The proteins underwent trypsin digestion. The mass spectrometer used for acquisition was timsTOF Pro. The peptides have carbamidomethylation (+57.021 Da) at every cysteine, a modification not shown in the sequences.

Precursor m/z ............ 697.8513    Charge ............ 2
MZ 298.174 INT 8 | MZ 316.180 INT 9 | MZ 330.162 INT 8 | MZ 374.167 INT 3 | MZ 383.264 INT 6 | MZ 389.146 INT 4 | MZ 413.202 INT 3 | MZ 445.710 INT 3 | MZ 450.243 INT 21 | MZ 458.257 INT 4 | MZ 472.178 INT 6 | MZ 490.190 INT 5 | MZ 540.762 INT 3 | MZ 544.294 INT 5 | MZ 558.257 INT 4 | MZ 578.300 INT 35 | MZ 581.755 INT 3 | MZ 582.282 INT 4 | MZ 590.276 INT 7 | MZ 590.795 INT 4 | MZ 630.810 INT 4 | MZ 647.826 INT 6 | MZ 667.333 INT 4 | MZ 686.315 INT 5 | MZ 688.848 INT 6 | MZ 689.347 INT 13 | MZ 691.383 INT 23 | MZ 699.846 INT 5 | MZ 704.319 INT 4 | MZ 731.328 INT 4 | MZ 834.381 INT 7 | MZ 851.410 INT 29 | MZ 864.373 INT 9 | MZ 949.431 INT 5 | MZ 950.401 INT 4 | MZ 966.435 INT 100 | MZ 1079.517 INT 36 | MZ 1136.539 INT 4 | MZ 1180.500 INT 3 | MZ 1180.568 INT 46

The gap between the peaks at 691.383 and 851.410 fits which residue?
The residue matching the gap of 160.027 is cysteine (C) with carbamidomethylation, residue mass 160.031.

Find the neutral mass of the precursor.
From (m/z − 1.00728) × 2 we get 1393.688 Da.

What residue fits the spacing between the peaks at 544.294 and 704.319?
The gap comes to 160.025. The residue that fits is cysteine (C) with carbamidomethylation, residue mass 160.031.

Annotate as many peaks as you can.
450.24 y(3) | 578.30 y(4) | 691.38 y(5) | 851.41 y(6) | 966.44 y(7) | 1079.52 y(8) | 1180.57 y(9) | 316.18 b(3) | 544.29 b(5) | 704.32 b(6) | 834.38 y(6)-NH3 | 298.17 b(3)-H2O | 686.32 b(6)-H2O | 688.85 prec-H2O++ | 689.35 prec-NH3++ | 330.16 TID internal | 389.15 IDC internal | 490.19 TIDC internal

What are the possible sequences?
TLTIDCLQFQR [0.99]

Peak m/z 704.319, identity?
The peak at m/z 704.319 is the ion b(6), which here means the first 6 residues (TLTIDC), charge 1+.